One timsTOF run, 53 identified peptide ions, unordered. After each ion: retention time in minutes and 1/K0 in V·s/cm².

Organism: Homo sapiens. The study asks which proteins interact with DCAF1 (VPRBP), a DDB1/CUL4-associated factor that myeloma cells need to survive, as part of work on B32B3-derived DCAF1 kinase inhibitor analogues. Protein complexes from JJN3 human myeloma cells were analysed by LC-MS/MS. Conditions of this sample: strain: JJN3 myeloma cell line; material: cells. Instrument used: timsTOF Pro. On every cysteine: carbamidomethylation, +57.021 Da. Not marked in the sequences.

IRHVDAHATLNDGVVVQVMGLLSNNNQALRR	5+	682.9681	96.1	0.939
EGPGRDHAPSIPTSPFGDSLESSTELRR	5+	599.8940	75.6	0.910
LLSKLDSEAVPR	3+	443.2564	53.8	0.784
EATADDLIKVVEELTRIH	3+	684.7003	112.4	0.912
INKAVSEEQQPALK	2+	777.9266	38.0	1.028
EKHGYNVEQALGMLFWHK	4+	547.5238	96.1	0.821
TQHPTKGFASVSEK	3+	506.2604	14.1	0.755
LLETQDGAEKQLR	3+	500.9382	44.0	0.806
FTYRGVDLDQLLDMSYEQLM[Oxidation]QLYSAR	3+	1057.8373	117.1	1.051
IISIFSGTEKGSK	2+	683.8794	56.8	0.983
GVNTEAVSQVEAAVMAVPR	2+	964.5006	99.1	1.106
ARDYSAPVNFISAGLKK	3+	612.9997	70.7	0.857
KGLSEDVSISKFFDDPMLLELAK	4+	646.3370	107.7	0.891
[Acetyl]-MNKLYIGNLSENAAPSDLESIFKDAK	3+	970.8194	106.1	1.050
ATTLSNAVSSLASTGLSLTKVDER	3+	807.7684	102.6	1.003
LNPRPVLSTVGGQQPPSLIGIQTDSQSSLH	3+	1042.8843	90.2	1.036
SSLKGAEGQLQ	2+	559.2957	38.4	0.854
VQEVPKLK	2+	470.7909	35.7	0.825
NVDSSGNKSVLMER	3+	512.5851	39.4	0.751
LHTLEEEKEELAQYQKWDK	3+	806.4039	72.6	1.004
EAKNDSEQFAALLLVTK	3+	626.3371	91.9	0.892
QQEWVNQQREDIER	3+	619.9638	48.0	0.833
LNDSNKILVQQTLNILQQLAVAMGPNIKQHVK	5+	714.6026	112.7	0.928
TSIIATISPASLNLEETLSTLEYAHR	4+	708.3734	110.2	0.975
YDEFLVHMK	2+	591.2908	63.9	0.896
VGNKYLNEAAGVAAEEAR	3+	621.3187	71.2	0.830
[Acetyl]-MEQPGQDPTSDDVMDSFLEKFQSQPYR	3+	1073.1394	109.8	1.022
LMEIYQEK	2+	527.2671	53.8	0.840
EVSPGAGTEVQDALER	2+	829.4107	66.1	1.032
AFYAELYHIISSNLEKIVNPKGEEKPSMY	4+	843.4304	112.6	1.014
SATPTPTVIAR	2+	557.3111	46.5	0.843
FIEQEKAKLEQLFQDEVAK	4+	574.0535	93.1	0.859
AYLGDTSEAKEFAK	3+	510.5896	54.1	0.823
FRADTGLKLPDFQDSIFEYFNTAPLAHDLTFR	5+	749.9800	113.1	0.990
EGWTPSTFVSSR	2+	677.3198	74.4	0.941
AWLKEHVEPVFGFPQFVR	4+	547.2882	96.0	0.856
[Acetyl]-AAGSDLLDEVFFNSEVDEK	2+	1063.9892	114.3	1.251
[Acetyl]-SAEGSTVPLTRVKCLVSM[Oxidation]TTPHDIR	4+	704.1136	100.0	0.877
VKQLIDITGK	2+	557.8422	51.6	0.860
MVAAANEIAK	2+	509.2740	41.9	0.823
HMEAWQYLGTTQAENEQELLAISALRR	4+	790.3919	98.5	1.007
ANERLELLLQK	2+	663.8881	63.4	0.960
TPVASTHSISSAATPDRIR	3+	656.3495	46.1	0.879
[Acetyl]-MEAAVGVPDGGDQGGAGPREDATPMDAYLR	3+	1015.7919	95.8	1.059
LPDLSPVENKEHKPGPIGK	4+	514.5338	51.8	0.787
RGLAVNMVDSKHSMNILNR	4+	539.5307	64.2	0.857
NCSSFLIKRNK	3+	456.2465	44.4	0.745
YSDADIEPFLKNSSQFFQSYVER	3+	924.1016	107.1	1.016
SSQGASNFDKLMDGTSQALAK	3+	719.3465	76.8	0.948
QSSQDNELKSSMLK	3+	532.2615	42.5	0.814
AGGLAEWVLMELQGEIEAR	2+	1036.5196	117.5	1.164
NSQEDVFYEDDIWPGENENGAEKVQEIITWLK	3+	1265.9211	112.2	1.145
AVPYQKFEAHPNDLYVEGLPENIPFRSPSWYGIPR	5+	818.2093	100.1	1.025